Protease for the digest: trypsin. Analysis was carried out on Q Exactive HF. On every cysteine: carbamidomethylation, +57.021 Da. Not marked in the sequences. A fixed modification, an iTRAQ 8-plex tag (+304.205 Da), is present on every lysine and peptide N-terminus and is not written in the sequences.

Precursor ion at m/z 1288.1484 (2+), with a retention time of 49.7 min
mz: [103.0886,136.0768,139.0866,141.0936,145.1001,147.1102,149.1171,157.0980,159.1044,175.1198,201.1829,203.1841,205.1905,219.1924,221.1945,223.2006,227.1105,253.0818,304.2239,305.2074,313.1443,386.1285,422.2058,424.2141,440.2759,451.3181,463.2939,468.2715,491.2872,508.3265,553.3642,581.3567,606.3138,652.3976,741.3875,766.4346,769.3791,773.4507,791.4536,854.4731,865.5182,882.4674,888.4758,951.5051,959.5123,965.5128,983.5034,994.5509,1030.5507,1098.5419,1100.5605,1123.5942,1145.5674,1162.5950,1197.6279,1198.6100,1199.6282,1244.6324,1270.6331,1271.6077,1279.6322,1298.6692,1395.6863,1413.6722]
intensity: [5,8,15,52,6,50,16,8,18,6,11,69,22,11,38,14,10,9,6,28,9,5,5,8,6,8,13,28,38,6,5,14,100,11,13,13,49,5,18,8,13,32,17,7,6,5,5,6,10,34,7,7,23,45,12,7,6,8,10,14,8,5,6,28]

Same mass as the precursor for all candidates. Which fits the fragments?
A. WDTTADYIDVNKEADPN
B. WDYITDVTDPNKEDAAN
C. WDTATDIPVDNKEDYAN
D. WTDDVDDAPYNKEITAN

B fits best.

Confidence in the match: 99%
Fragment ions: 136.0768 -> imm Y | 463.2939 -> a1 | 491.2872 -> b1 | 606.3138 -> b2 | 741.3875 -> a3 | 769.3791 -> b3 | 854.4731 -> a4 | 882.4674 -> b4 | 951.5051 -> y6 | 959.5123 -> internal PNKEDA | 965.5128 -> b5-H2O | 983.5034 -> b5 | 1098.5419 -> b6 | 1145.5674 -> y8-NH3 | 1162.5950 -> y8 | 1197.6279 -> b7 | 1279.6322 -> precursor-NH3++ | 1298.6692 -> b8 | 1395.6863 -> b9-H2O | 1413.6722 -> b9